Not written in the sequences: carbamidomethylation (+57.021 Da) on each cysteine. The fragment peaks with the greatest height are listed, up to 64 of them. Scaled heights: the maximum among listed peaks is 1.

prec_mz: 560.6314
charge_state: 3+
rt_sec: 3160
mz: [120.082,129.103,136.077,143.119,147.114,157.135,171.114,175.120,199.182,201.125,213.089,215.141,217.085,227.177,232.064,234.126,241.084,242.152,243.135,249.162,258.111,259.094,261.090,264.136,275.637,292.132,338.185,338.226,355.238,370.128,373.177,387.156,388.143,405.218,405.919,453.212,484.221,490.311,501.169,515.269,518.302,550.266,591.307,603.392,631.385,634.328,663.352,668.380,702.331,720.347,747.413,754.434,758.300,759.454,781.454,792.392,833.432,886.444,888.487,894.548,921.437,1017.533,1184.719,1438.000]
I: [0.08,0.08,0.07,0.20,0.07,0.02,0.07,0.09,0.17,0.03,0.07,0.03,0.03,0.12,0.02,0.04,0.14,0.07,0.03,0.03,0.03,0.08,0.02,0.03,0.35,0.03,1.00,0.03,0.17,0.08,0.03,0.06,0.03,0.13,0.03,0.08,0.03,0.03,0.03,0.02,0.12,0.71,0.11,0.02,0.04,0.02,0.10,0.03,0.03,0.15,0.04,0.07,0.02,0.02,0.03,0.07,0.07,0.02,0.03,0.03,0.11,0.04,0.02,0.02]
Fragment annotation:
136.077 → imm(Y)
175.120 → y_1
199.182 → a_2
213.089 → internal PN[Deamidated]
215.141 → internal EI-CO
227.177 → b_2
241.084 → internal EE-H2O
242.152 → internal LQ
243.135 → internal EI
258.111 → internal QE
259.094 → internal EE
264.136 → internal QY-CO
275.637 → y_4++
292.132 → internal QY
338.185 → y_2
355.238 → b_3
387.156 → internal QEE
405.218 → internal LQY
453.212 → y_3
518.302 → b_4
550.266 → y_4
603.392 → a_5
631.385 → b_5
663.352 → y_5
792.392 → y_6
888.487 → b_7
921.437 → y_7
1017.533 → b_8
Candidates: {"LLQYIQEEIPN[Deamidated]YR": 0.99}
Monoisotopic mass: 1678.8566 Da
Matched intensity: 70%
Bond coverage: 11 of 12
Source protein: Phosphoribosyl pyrophosphate synthase-associated protein 1 (PRPSAP1, Q14558)
Residues: 157-169
Measured neutral mass: 1678.872 Da
Order not shown by the fragments: none

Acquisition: The sample material stems from Homo sapiens. Ion dissociation was performed by HCD.